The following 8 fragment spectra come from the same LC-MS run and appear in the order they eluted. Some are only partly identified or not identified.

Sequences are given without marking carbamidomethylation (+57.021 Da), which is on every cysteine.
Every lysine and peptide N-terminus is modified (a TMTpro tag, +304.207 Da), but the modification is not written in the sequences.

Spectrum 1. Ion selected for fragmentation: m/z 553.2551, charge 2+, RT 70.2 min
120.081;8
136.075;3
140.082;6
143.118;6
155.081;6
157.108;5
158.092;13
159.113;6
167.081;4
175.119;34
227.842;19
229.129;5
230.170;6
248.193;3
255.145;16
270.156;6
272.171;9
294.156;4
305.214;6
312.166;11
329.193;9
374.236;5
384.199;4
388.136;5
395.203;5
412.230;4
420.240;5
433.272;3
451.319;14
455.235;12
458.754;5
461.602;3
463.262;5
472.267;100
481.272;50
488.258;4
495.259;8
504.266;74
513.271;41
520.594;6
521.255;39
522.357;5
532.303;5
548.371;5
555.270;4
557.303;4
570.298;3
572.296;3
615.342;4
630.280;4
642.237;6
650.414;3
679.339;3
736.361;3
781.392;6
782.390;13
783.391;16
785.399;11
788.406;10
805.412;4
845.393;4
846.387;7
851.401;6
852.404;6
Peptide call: S(ph)SAM(ox)GPR - likely, 80%; or SS(ph)AM(ox)GPR - long shot, 15%
The site of the modification is ambiguous.
From protein: SH3 domain-binding protein 5 (SH3BP5, O60239); Protein positions: 263-269
Ions assigned for the first candidate: y1-H2O = 157.108, y1-NH3 = 158.092, y1 = 175.119, y2-NH3 = 255.145, y2 = 272.171, cleaved tag = 305.214, y3-NH3 = 312.166, y3 = 329.193, y4-CH4SO = 412.230, prec-H3PO4++ = 504.266, prec-CH4SO++ = 521.255, b3-H3PO4 = 532.303, y6-CH4SO = 570.298, b3 = 630.280, b4-H3PO4 = 679.339, b5-H3PO4 = 736.361

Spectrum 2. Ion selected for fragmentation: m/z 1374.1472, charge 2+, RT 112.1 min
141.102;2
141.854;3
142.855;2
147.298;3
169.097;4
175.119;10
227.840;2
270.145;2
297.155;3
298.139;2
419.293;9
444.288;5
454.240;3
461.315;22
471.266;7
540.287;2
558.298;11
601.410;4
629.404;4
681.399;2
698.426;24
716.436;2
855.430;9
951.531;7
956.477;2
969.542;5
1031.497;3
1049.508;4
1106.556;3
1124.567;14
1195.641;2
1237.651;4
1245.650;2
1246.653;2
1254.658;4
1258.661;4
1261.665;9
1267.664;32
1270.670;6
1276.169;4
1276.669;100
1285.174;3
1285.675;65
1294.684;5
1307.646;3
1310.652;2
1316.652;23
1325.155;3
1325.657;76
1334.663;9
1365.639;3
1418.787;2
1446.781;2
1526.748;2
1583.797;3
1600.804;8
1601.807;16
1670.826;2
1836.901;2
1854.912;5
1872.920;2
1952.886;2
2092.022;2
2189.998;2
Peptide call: RPASPS(ph)S(ph)PEHLPATPAESPAQR - likely, 65%; or RPAS(ph)PSS(ph)PEHLPATPAESPAQR - long shot, 25%; or RPAS(ph)PS(ph)SPEHLPATPAESPAQR - long shot, 5%
The site of the modification is ambiguous.
From protein: Sin3 histone deacetylase corepressor complex component SDS3 (SUDS3, Q9H7L9); Protein positions: 231-252
Ions assigned for the first candidate: y1 = 175.119, int. PAT = 270.145, int. PAQ = 297.155, int. PAE = 298.139, y4-NH3 = 454.240, b1 = 461.315, y4 = 471.266, y5-H2O = 540.287, y5 = 558.298, a3 = 601.410, b3 = 629.404, b4-H2O = 698.426, b4 = 716.436, y8 = 855.430, y9 = 956.477, b7-H3PO4 = 1049.508, y11-H2O = 1106.556, y11 = 1124.567, y12 = 1237.651, prec-H3PO4++ = 1325.155, prec-NH3++ = 1365.639, y15 = 1600.804, y15 13C = 1601.807, b17-H3PO4 = 2092.022, b17 = 2189.998

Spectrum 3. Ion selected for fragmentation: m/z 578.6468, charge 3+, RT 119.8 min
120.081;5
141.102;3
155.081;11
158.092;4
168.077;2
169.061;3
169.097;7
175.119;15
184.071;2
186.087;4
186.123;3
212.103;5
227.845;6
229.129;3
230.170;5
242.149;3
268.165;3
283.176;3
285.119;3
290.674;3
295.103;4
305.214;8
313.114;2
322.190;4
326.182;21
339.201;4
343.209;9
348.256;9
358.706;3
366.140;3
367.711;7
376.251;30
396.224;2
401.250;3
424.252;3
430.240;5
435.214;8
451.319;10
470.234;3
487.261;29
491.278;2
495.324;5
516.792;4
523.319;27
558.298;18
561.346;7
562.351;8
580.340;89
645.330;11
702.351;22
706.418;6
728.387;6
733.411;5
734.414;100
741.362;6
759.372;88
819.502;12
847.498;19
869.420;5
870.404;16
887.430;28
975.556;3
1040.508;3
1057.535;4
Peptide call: AFGPGLQGGSAGSPAR - near certain, 99%
Modifications: only the fixed ones; Monoisotopic mass: 1732.9181 Da; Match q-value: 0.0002; From protein: Filamin-A (FLNA, P21333); Protein positions: 1072-1087; Residues whose order the peaks leave open: P14-A15
Ions assigned: Imm-F = 120.081, int. PA-CO = 141.102, int. GP = 155.081, y1-NH3 = 158.092, int. PA = 169.097, y1 = 175.119, int. QG = 186.087, int. GPG = 212.103, y2-NH3 = 229.129, int. LQ = 242.149, int. PGL = 268.165, cleaved tag = 305.214, y3-NH3 = 326.182, y3 = 343.209, a1 = 348.256, b1 = 376.251, int. PGLQ = 396.224, y4 = 430.240, y10-H2O++ = 435.214, y5-NH3 = 470.234, y5 = 487.261, a2 = 495.324, b2 = 523.319, y6 = 558.298, b3 = 580.340, y7 = 645.330, y8 = 702.351, a5 = 706.418, b5 = 734.414, y9-H2O = 741.362, y9 = 759.372, a6 = 819.502, b6 = 847.498, y10-H2O = 869.420, y10-NH3 = 870.404, y10 = 887.430, b7 = 975.556, y12-NH3 = 1040.508, y12 = 1057.535

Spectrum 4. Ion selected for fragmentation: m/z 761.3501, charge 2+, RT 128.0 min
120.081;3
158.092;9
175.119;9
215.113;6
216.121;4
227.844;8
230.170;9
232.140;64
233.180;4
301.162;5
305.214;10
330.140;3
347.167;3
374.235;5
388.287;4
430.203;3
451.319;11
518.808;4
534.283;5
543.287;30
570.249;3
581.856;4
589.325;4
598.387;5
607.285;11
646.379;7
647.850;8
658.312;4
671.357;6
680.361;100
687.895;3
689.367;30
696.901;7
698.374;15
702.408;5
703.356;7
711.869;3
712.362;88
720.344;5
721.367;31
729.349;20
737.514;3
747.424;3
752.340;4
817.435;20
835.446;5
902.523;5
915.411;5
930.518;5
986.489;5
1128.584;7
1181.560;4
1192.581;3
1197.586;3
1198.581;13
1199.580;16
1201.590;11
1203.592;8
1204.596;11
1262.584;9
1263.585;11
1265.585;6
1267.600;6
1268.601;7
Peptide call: S(ph)NTLDIM(ox)DGR - likely, 75%; or SNT(ph)LDIM(ox)DGR - long shot, 25%
The site of the modification is ambiguous.
From protein: Protein furry homolog-like (FRYL, O94915); Protein positions: 1957-1966
Ions assigned for the first candidate: y1-NH3 = 158.092, y1 = 175.119, y2-NH3 = 215.113, y2 = 232.140, cleaved tag = 305.214, y3-NH3 = 330.140, y3 = 347.167, y4-CH4SO = 430.203, y5-CH4SO = 543.287, b3-H3PO4 = 589.325, y5 = 607.285, y6-CH4SO = 658.312, b4-H3PO4 = 702.408, prec-H3PO4++ = 712.362, prec-CH4SO++ = 729.349, prec-H2O++ = 752.340, b5-H3PO4 = 817.435, b5 = 915.411, b6-H3PO4 = 930.518, y9-CH4SO = 986.489, b8-H3PO4 = 1192.581

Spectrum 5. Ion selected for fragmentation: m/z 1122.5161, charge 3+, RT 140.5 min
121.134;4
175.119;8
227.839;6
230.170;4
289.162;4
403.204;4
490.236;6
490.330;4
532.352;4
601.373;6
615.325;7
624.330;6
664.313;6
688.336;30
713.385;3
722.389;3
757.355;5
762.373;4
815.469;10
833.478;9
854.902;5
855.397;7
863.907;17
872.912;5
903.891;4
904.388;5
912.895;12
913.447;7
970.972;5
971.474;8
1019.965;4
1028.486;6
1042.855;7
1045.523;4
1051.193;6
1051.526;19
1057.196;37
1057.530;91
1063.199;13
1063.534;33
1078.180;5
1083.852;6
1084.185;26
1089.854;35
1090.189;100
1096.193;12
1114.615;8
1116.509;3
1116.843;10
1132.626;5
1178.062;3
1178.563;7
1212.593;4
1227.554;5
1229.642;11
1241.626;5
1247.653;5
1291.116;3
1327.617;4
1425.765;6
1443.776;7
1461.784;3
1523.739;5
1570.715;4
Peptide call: ARS(ph)VDALDDLTPPSTAESGSRS(ph)PTSNGGR - likely, 70%; or ARS(ph)VDALDDLTPPSTAESGS(ph)RSPTSNGGR - long shot, 10%; or ARS(ph)VDALDDLTPPSTAES(ph)GSRSPTSNGGR - long shot, 10%; or ARS(ph)VDALDDLTPPS(ph)TAESGSRSPTSNGGR - long shot, 5%
The site of the modification is ambiguous.
From protein: Lipolysis-stimulated lipoprotein receptor (LSR, Q86X29); Protein positions: 491-519
Ions assigned for the first candidate: y1 = 175.119, y3 = 289.162, y4 = 403.204, y5 = 490.236, b2 = 532.352, b3-H3PO4 = 601.373, b9-H3PO4++ = 615.325, b9++ = 664.313, y7 = 688.336, b11-H3PO4++ = 722.389, y8-H3PO4 = 757.355, b11-H2O++ = 762.373, b5-H3PO4 = 815.469, y18-H3PO4++ = 863.907, y18-H2O++ = 903.891, y18-NH3++ = 904.388, y18++ = 912.895, b5 = 913.447, y20-H3PO4++ = 970.972, y20-H3PO4++ 13C = 971.474, y20++ = 1019.965, y21-H3PO4++ = 1028.486, prec-H3PO4+++ = 1089.854, prec-H3PO4+++ 13C = 1090.189, b8-H3PO4 = 1114.615, prec-H2O+++ = 1116.509, prec-NH3+++ = 1116.843, b20++ = 1178.062, b20++ 13C = 1178.563, b8 = 1212.593, b9-H3PO4 = 1229.642, b9 = 1327.617, b11-H3PO4 = 1443.776, b11-H2O = 1523.739

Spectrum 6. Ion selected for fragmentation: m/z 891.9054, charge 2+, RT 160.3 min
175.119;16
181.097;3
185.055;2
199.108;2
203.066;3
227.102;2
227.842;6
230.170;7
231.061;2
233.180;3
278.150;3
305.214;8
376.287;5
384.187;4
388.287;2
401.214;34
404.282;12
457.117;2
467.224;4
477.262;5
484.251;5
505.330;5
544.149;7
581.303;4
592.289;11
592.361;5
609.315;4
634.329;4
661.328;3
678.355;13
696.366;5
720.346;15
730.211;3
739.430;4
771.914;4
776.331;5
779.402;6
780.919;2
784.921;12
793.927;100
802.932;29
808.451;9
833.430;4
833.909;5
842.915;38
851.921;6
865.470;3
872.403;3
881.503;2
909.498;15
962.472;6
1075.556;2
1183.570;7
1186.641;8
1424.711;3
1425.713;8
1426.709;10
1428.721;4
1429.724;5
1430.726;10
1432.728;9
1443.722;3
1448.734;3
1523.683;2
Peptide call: VTSFS(ph)TPPT(ph)PER - very likely, 95%
Modifications: phosphorylation on S5 and phosphorylation on T9; Monoisotopic mass: 1781.7963 Da; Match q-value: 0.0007; From protein: Uncharacterized protein KIAA0930 (KIAA0930, Q6ICG6); Protein positions: 285-296; Residues whose order the peaks leave open: S5-T6, P7-T9, P10-E11
Ions assigned: y1 = 175.119, cleaved tag = 305.214, a1 = 376.287, y3-NH3 = 384.187, y3 = 401.214, b1 = 404.282, y4-H3PO4 = 484.251, b2 = 505.330, y5-H3PO4 = 581.303, b3 = 592.361, y6-H3PO4 = 678.355, b4 = 739.430, y6 = 776.331, y7-H3PO4 = 779.402, b5-H3PO4 = 808.451, prec-H3PO4++ = 842.915, b6-H3PO4 = 909.498, b8-H2O = 1183.570

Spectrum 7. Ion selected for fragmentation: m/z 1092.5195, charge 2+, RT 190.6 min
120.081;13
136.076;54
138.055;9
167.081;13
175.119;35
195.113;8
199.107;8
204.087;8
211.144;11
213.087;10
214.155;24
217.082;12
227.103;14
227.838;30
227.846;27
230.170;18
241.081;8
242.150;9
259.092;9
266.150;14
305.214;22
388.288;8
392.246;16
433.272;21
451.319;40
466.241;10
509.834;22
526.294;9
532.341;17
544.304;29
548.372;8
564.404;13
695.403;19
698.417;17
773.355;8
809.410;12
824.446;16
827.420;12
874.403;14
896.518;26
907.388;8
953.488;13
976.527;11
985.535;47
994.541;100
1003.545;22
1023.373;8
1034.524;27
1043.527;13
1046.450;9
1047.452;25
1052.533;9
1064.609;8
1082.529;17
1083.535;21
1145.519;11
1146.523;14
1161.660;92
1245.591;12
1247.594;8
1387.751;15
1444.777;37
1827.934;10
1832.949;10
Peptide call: SS(ph)T(ph)GPEPPAPTPLLAER - very likely, 85%; or S(ph)S(ph)TGPEPPAPTPLLAER - long shot, 5%; or S(ph)ST(ph)GPEPPAPTPLLAER - long shot, 5%
The site of the modification is ambiguous.
Modifications: phosphorylation on S2 and phosphorylation on T3; Monoisotopic mass: 2183.0237 Da; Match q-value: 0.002; From protein: Serine/arginine repetitive matrix protein 2 (SRRM2, Q9UQ35); Protein positions: 357-373; Residues whose order the peaks leave open: S2-T3, P5-E6, P8-A9, P10-T11, P12-E16
Ions assigned for the first candidate: y1 = 175.119, int. PPA = 266.150, cleaved tag = 305.214, b1 = 392.246, y6 = 698.417, y8 = 896.518, b6 = 1023.373, prec-H3PO4++ = 1043.527, y10 = 1064.609, y11 = 1161.660, y13 = 1387.751, y14 = 1444.777

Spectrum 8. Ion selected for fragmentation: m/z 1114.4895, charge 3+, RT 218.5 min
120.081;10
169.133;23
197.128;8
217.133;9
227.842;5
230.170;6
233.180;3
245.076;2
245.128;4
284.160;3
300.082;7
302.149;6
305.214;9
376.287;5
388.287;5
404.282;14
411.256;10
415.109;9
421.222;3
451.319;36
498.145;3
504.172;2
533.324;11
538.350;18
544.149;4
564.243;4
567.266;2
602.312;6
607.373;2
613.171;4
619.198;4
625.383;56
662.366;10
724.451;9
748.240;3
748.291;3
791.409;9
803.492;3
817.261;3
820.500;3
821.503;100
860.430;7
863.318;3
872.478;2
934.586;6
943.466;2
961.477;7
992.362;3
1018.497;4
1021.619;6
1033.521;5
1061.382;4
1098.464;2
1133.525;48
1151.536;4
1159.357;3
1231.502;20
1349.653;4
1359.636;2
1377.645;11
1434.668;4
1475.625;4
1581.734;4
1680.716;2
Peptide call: VEEES(ph)TGDPFGFDS(ph)DDESLPVSSK - very likely, 90%; or VEEEST(ph)GDPFGFDS(ph)DDESLPVSSK - long shot, 5%
The site of the modification is ambiguous.
Modifications: phosphorylation on S5 and phosphorylation on S14; Monoisotopic mass: 3340.4446 Da; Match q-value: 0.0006; From protein: Wings apart-like protein homolog (WAPL, Q7Z5K2); Protein positions: 64-87; Residues whose order the peaks leave open: S5-D8, P9-F10, G11-E17
Ions assigned for the first candidate: Imm-F = 120.081, int. PV-CO = 169.133, int. PV = 197.128, int. PF-CO = 217.133, int. DE = 245.076, int. PF = 245.128, int. PVS = 284.160, int. PFG = 302.149, cleaved tag = 305.214, a1 = 376.287, b1 = 404.282, y5++ = 411.256, y1 = 451.319, b2 = 533.324, y2 = 538.350, int. PFGFD = 564.243, y3-H2O = 607.373, y3 = 625.383, b3 = 662.366, y4 = 724.451, b4 = 791.409, y5-H2O = 803.492, y5 = 821.503, b5-H3PO4 = 860.430, y6 = 934.586, b6-H3PO4 = 961.477, b7-H3PO4 = 1018.497, y7 = 1021.619, b7-H2O = 1098.464, b8-H3PO4 = 1133.525, b8 = 1231.502, b10-H3PO4 = 1377.645, b11-H3PO4 = 1434.668, b10 = 1475.625, b12-H3PO4 = 1581.734

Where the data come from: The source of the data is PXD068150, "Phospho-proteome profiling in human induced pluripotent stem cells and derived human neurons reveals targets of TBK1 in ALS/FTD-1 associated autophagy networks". Source organism: Homo sapiens. The study identifies TBK1 phosphorylation targets linked to ALS/FTD by comparing isogenic induced pluripotent stem cell lines with different TBK1 genotypes, both as proliferating stem cells and as induced excitatory neurons. Samples were multiplexed with TMTpro 18-plex labels and analysed by phosphoproteomics normalised to protein abundance. Conditions of this sample: method: TMTpro 18-plex, Orbitrap HCD MS2. Peptides were produced with trypsin as the protease. Fragmentation method: HCD.